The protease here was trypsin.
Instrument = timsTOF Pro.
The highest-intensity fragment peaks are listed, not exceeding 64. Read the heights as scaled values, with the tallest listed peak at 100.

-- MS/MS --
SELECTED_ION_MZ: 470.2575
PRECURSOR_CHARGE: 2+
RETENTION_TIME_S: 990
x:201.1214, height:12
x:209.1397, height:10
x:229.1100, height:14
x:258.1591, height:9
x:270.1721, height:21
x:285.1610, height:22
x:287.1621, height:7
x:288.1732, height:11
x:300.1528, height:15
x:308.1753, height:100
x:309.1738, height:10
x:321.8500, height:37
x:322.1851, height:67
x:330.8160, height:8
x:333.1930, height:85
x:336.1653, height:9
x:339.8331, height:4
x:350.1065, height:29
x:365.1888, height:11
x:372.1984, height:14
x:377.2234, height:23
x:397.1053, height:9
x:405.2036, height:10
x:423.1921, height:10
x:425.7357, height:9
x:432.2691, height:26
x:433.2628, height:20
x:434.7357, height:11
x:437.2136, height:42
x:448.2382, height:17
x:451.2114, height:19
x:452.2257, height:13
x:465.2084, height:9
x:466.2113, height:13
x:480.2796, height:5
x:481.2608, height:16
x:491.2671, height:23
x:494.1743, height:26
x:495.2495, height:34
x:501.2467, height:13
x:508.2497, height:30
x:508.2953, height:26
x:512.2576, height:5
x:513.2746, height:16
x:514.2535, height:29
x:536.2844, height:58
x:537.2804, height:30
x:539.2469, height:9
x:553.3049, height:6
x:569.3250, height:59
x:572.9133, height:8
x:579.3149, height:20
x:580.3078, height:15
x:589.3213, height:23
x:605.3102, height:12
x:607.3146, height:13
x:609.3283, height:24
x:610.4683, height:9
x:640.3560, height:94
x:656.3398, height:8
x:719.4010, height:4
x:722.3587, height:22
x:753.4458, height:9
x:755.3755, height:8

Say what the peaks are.
333.1930 = y(2) +WK | 432.2691 = y(3) +V | 569.3250 = y(4) +H | 285.1610 = y(4)²⁺ | 640.3560 = y(5) +A | 753.4458 = y(6) +I | 377.2234 = y(6)²⁺ | 434.7357 = y(7)²⁺ +D | 300.1528 = b(3) +ADI | 508.2497 = b(5) +AH | 607.3146 = b(6) +V | 425.7357 = y(7)-H2O²⁺ | 322.1851 = int(IAH) | 437.2136 = int(DIAH)

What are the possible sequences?
ADIAHVWK (0.99)

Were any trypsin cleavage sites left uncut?
No, none.

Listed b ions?
b3, b5 and b6.

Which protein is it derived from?
Prenylcysteine oxidase 1 (PCYOX1, A0AC11B272), residues 402 to 409 (not unique: other genes encoding it, 1).

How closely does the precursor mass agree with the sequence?
The error is +3.2 ppm, given a calculated m/z of 470.2560.